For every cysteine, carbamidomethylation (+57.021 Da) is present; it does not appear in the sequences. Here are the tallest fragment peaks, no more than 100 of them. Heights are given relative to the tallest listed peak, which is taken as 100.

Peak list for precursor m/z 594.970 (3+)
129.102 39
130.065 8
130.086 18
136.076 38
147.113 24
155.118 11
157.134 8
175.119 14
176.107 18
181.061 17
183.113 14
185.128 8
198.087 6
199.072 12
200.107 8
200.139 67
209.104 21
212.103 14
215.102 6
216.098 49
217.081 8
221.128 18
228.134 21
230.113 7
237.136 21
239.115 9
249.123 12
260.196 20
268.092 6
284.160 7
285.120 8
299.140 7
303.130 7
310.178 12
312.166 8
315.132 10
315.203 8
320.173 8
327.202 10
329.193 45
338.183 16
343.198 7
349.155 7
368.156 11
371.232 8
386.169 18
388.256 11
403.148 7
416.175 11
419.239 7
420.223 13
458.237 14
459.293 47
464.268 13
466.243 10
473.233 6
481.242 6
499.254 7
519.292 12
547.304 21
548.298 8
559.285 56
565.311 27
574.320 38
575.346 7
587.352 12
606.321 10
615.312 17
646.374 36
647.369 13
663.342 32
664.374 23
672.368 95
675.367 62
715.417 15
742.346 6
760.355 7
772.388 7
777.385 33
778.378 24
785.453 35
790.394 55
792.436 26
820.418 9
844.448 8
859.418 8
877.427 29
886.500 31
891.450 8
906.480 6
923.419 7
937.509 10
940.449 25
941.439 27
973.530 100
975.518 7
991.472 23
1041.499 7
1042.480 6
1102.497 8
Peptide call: NLVHTVQNSDTDAQIK
Posterior probability: 99%
Mods: none; Formula: C74H123N23O28; Share of listed intensity explained: 38%; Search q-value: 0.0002; Organism: Segatella baroniae; Measured neutral mass: 1781.888 Da
Fragment ions:
ion	m/z
y(1)-18	129.102
y(1)-17	130.086
y(1)	147.113
a(2)	200.139
b(2)	228.134
y(2)	260.196
b(3)-17	310.178
internal DAQ	315.132
internal VHT-18	320.173
b(3)	327.202
internal VHT	338.183
y(3)-17	371.232
y(3)	388.256
internal DTDA	403.148
internal TDAQ	416.175
y(4)	459.293
internal HTVQ	466.243
b(5)-18	547.304
b(5)	565.311
y(5)	574.320
b(6)-18	646.374
b(6)	664.374
y(6)	675.367
y(7)-18	772.388
y(7)	790.394
b(7)	792.436
y(8)-18	859.418
y(8)	877.427
b(8)	906.480
y(9)	991.472
y(10)-17	1102.497
Probably co-isolated: FTYNGSVSASR (2+, m/z 594.78): y(1) 175.119, b(2) 249.123, y(4) 420.223, y(5) 519.292, y(6) 606.321, y(7) 663.342, y(8) 777.385, y(9) 940.449, y(10) 1041.499

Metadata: Species of origin: Segatella baroniae B14. Experimental condition: strain: B14; material: cells; medium: M2-B. The digestion used trypsin. Mass spectrometer Q Exactive HF, fragmentation HCD.